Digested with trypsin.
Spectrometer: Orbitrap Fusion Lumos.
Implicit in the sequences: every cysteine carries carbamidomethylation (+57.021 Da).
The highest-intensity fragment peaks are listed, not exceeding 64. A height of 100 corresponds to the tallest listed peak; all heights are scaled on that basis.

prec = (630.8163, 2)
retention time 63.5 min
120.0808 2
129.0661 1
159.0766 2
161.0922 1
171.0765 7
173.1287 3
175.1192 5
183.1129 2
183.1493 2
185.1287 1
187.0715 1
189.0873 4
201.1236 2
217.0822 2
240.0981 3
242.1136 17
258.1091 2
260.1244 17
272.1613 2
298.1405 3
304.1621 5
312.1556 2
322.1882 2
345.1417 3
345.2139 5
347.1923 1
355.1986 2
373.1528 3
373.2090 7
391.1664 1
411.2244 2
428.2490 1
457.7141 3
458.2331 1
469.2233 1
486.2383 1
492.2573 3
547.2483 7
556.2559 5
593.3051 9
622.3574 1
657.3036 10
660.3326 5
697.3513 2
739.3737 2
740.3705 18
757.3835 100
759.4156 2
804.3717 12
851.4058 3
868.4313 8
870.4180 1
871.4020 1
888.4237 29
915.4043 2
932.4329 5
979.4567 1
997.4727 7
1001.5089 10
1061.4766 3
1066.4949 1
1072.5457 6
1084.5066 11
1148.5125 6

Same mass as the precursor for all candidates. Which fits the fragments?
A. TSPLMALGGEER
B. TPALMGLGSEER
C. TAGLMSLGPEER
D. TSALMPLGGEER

The answer is D. b and y ion matches: 6 for A, 2 for B, 2 for C and 11 for D.

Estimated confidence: firm
Fragment assignments: 159.08 [int. SA], 161.09 [a2], 171.08 [b2-H2O], 175.12 [y1], 185.13 [int. AL], 187.07 [int. GE], 189.09 [b2], 242.11 [b3-H2O], 260.12 [b3], 272.16 [int. SAL], 304.16 [y2], 345.21 [a4], 355.20 [b4-H2O], 373.21 [b4], 486.24 [b5-H2O], 492.26 [y9-H2O++], 547.25 [y5], 660.33 [y6], 739.37 [y7-H2O], 757.38 [y7], 870.42 [y8-H2O], 871.40 [y8-NH3], 888.42 [y8], 1001.51 [y9], 1072.55 [y10]
Likely also present: ISEQFTSM[Oxidation]FR/2 at m/z 631.30, with 201.12 [b2], 322.19 [y2], 469.22 [y3], 556.26 [y4], 657.30 [y5], 804.37 [y6], 932.43 [y7], 1061.48 [y8], 1148.51 [y9]